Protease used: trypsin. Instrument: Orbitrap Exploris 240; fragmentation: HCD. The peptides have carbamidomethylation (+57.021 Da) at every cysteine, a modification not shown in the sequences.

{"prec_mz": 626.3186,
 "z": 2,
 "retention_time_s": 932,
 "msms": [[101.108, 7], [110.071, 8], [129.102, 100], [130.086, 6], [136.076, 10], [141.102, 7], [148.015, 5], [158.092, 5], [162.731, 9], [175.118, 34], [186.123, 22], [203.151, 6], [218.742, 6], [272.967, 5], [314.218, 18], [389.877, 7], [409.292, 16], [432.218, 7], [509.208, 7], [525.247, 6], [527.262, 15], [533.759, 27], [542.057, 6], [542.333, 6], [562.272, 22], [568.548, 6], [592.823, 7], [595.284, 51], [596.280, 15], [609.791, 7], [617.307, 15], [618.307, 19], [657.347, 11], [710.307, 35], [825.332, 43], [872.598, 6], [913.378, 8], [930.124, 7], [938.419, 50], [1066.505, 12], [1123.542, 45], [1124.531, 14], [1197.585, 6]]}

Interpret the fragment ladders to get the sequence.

Precursor m/z = 626.3186, charge = 2+, neutral mass = 1250.623 Da.

y ladder, read from the C-terminal end, beginning with water plus a proton (19.018):
y1 175.118: +156.100 = R
y3 432.218: +257.100 = a gap that could be A + W, or C(+57.02) + P, or E + Q
y4 595.284: +163.066 = Y
y5 710.307: +115.023 = D
y6 825.332: +115.025 = D
y7 938.419: +113.087 = L/I
y8 1066.505: +128.086 = K
y9 1123.542: +57.037 = G
Final y -> MH+: 128.09 = K

b ions in order from the N-terminus, measured from a proton (1.007):
b2 186.123: +185.116 = a gap that could be G + K
b3 314.218: +128.095 = K
b5 542.333: +228.115 = a gap that could be D + L/I, or E + V
b6 657.347: +115.014 = D

Partial sequence: KGKLDDY[gap 257.100]R. Mass does not tell L from I, so L stands for either.

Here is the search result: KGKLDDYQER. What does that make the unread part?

Gap 257.100 -> QE (257.101)
Its calculated mass is 1250.626 Da, and the precursor gives 1250.623.

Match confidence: 99%
Ion assignments:
y1 175.12
y3 432.22
y4 595.28
y5 710.31
y6 825.33
y7 938.42
y8 1066.51
y8^2+ 533.76
y9 1123.54
y9^2+ 562.27
b2 186.12
b3 314.22
b5 542.33
b6 657.35
y1-NH3 158.09
y8-NH3^2+ 525.25
b4-H2O 409.29
a1 101.11
precursor-H2O^2+ 617.31
immonium Y 136.08